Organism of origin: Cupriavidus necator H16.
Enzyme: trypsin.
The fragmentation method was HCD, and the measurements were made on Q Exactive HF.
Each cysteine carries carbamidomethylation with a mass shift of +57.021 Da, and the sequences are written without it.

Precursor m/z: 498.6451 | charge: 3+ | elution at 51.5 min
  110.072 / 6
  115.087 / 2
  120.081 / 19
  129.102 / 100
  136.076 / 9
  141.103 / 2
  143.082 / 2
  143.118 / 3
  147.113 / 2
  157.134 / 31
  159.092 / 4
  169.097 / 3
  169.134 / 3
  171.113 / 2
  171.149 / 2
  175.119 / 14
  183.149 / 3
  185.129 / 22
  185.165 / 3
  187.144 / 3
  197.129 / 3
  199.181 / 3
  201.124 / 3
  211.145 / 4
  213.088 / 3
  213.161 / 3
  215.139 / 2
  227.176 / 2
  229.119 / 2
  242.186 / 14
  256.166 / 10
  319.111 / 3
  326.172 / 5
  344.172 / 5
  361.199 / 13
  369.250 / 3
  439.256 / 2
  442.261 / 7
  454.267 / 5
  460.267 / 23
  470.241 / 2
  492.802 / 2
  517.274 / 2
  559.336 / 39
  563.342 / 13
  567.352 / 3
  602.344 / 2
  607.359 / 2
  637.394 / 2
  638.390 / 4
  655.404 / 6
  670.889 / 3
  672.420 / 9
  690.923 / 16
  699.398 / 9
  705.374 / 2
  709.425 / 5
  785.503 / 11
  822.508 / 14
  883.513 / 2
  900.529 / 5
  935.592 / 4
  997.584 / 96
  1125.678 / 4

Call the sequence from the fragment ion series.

With m/z 498.6451 and charge 3+, the precursor has a neutral mass of 1492.913 Da.

y series, C-terminal end first, starting from the mass of water plus a proton (19.018):
y1 175.119: +156.101 = R
y2 361.199: +186.080 = W
y3 460.267: +99.068 = V
y4 559.336: +99.069 = V
y5 672.420: +113.084 = L/I
y6 785.503: +113.083 = L/I
y7 900.529: +115.026 = D
y8 997.584: +97.055 = P
y9 1125.678: +128.094 = K
Beyond the last y ion, up to the whole peptide (MH+): 368.24 = an unresolved gap

The b ions, taken from the N-terminus, build up from a proton (1.007):
b2 185.129: +184.122 = a gap that could be A + L/I
b3 256.166: +71.037 = A
b4 369.250: +113.084 = L/I
b ion 709.425: +340.175 = an unresolved gap
b ion 822.508: +113.083 = L/I
b ion 935.592: +113.084 = L/I

These steps get as far as [184.122]ALKPDLLVVWR, leaving the gaps open. I and L are not distinguished.

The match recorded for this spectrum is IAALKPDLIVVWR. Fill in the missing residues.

IA accounts for the 184.122 gap (calc. 184.121).
Peptide mass: 1492.913 Da (calculated).

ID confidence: 0.99
What each peak is:
internal AA-CO	115.09
internal AA	143.08
a2	157.13
W immonium	159.09
y1	175.12
b2	185.13
internal IV-CO	185.17
internal LI-CO	199.18
internal DL-CO	201.12
internal PD	213.09
internal IV	213.16
internal LI	227.18
internal DL	229.12
internal LK	242.19
b3	256.17
internal PDL	326.17
y2-NH3	344.17
y2	361.20
b4	369.25
internal PDLI	439.26
internal LKPD	454.27
y3	460.27
y4	559.34
y9^2+	563.34
internal PDLIVV	637.39
y11^2+	655.40
y5	672.42
y12^2+	690.92
b7	709.43
y6	785.50
b8	822.51
y7-NH3	883.51
y7	900.53
b9	935.59
y8	997.58
y9	1125.68